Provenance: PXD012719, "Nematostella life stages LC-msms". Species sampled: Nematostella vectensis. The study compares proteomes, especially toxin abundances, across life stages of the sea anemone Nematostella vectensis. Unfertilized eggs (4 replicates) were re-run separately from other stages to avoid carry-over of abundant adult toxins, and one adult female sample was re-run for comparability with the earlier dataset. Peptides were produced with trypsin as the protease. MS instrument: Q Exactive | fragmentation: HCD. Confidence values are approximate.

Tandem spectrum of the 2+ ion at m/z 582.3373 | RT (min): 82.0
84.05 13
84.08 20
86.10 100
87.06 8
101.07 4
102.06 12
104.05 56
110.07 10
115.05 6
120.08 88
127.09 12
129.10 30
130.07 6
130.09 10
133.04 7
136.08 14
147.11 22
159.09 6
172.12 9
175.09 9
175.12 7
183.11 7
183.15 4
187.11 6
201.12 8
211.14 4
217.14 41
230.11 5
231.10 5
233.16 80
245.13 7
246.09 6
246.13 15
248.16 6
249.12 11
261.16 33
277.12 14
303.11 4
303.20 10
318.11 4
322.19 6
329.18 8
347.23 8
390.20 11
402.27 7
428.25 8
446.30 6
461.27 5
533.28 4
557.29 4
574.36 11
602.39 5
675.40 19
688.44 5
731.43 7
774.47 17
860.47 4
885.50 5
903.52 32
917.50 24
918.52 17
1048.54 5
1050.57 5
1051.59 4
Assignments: 147.11 [y1], 248.16 [y2], 347.23 [y3], 446.30 [y4], 574.36 [y5], 675.40 [y6], 774.47 [y7], 903.52 [y8], 1050.57 [y9], 261.16 [b2], 390.20 [b3], 129.10 [y1-H2O], 130.09 [y1-NH3], 885.50 [y8-H2O], 233.16 [a2], 183.11 [int(VT-H2O)], 201.12 [int(VT)], 230.11 [int(TQ)], 249.12 [int(FE-CO)], 277.12 [int(FE)], 329.18 [int(VTQ)], 428.25 [int(VTQV)], 84.05 [immonium E-H2O], 84.08 [immonium K-NH3], 86.10 [immonium L/I], 101.07 [immonium Q], 102.06 [immonium E], 120.08 [immonium F]
Leading candidate: LFEVTQVVTK
Probability correct: 0.99
Mods: none
Elemental formula: C54H90N12O16
Error: +0.2 ppm
Matched intensity: 63%
From protein: Ribonucleoside-diphosphate reductase (NEMVEDRAFT_v1g158066, A7RFW8)
Position in protein: 479-488
Organism: Nematostella vectensis
Measured neutral mass: 1162.660 Da
Order taken from the database: none